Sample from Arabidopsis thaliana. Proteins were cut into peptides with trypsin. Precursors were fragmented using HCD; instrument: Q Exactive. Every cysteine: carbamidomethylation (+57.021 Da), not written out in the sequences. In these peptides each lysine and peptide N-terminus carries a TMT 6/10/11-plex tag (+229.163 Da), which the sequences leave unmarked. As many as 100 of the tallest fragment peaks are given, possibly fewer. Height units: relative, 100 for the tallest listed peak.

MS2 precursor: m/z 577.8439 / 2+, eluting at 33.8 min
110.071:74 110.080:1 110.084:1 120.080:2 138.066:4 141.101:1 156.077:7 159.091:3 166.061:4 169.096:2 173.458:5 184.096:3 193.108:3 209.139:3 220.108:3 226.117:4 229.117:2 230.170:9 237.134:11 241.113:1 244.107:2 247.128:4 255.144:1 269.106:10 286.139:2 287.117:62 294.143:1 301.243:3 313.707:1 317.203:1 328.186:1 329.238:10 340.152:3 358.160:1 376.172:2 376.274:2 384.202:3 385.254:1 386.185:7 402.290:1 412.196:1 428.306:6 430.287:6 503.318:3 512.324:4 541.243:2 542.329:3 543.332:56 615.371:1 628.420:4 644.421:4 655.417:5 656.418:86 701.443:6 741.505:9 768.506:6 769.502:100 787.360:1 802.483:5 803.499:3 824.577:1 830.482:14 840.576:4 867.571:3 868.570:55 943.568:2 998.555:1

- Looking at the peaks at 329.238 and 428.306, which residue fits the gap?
  Gap of 99.068 observed, consistent with residue mass 99.068 for valine (V).

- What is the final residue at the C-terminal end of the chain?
  Methionine (M).

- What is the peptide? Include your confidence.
  VVDLIVHM
Confidence: 0.99

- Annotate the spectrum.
  imm. H 110.07
internal VH-CO 209.14
internal DL 229.12
cleaved tag 230.17
internal VH 237.13
y2-H2O 269.11
y2 287.12
a1 301.24
internal VDL 328.19
b1 329.24
y3 386.19
b2 428.31
b7++ 503.32
b3 543.33
a4 628.42
b4 656.42
a5 741.51
b5 769.50
a6 840.58
b6 868.57

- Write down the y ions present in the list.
  y2 and y3.

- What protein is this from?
  Glyceraldehyde-3-phosphate dehydrogenase GAPC2, cytosolic (GAPC2, Q9FX54), residues 328 to 335 (shared; other genes: 7).

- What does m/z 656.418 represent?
  The annotation at m/z 656.418 is b4, which stands for the first 4 residues (VVDL), charge 1+.